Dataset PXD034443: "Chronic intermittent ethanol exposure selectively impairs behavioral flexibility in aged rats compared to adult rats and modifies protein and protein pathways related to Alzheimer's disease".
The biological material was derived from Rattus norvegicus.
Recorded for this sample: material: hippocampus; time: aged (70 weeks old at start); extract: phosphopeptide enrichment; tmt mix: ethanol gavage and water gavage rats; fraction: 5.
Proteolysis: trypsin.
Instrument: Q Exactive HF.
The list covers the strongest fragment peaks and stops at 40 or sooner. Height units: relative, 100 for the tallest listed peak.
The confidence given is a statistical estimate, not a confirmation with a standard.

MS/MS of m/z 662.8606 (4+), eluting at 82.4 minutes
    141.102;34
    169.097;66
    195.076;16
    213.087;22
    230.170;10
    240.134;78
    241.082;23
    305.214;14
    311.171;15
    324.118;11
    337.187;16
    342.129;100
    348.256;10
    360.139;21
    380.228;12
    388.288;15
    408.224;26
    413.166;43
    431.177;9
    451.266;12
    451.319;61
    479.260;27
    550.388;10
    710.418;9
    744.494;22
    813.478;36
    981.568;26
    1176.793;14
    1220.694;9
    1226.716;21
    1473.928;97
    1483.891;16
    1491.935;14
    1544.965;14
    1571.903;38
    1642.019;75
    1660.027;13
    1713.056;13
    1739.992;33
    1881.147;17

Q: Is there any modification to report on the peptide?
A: Yes, list acetylation on the N-terminus, a TMTpro tag on K16, phosphorylation on T17 and a TMTpro tag on K20.

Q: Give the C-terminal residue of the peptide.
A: Lysine, i.e. K.

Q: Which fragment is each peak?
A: 141.102: int(AP-CO); 169.097: int(AP); 240.134: int(APA); 241.082: b2-H2O; 305.214: whole tag; 311.171: int(APAA); 337.187: int(PAAP); 342.129: b3-H2O; 360.139: b3; 408.224: int(PAAPA); 413.166: b4-H2O; 431.177: b4; 451.319: y1; 479.260: int(PAAPAA); 744.494: y4-H3PO4; 1176.793: y5-H3PO4; 1473.928: y8-H3PO4; 1544.965: y9-H3PO4; 1571.903: y8; 1642.019: y10-H3PO4; 1713.056: y11-H3PO4; 1739.992: y10; 1881.147: y13-H3PO4

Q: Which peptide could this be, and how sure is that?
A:
1. (+42.01)-SETAPAAPAAPAPAEK(+304.21)T(+79.97)PIK(+304.21) (confidence 99%)

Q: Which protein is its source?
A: Histone H1.4 (H1-4, P15865), residues 2 to 21.

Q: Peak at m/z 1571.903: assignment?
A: m/z 1571.903 is assigned as y8, that is, the last 8 residues (PAEKTPIK), charge 1+.